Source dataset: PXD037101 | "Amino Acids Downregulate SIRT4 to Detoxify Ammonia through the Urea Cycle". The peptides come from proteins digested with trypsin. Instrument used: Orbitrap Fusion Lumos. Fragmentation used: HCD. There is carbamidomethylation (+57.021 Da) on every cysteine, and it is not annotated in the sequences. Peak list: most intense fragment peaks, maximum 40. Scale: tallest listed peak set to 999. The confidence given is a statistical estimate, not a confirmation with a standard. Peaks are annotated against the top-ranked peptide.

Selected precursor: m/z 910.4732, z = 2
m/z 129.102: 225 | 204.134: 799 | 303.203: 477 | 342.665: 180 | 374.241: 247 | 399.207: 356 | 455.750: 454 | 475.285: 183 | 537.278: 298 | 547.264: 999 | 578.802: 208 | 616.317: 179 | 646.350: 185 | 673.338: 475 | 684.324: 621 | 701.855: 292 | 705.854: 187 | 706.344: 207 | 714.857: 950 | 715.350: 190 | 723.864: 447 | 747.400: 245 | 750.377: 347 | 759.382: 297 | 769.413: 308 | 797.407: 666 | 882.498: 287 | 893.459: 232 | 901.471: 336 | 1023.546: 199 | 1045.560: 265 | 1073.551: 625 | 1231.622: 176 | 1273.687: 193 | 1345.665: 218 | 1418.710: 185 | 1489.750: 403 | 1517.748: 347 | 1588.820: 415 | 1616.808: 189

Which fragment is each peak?
204.134 = y2; 303.203 = y3; 374.241 = y4; 475.285 = y5; 646.350 = y7; 747.400 = y8; 1023.546 = y10; 1273.687 = y12; 547.264 = b4; 684.324 = b5; 797.407 = b6; 1073.551 = b8; 537.278 = b8++; 1231.622 = b10; 616.317 = b10++; 1345.665 = b11; 673.338 = b11++; 723.864 = b12++; 1517.748 = b13; 759.382 = b13++; 1616.808 = b14; 129.102 = y1-H2O; 893.459 = b7-NH3; 578.802 = b9-H2O++; 714.857 = b12-H2O++; 715.350 = b12-NH3++; 750.377 = b13-H2O++; 769.413 = a6; 1045.560 = a8; 1489.750 = a13; 1588.820 = a14; 901.471 = parent-H2O++

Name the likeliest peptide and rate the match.
QRFDHILYTGNTAVGK
Probability correct: 98%

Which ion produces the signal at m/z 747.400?
m/z 747.400 represents y8, namely the last 8 residues (TGNTAVGK), charge 1+.

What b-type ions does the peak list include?
b4, b5, b6, b8, b10, b11, b12, b13 and b14.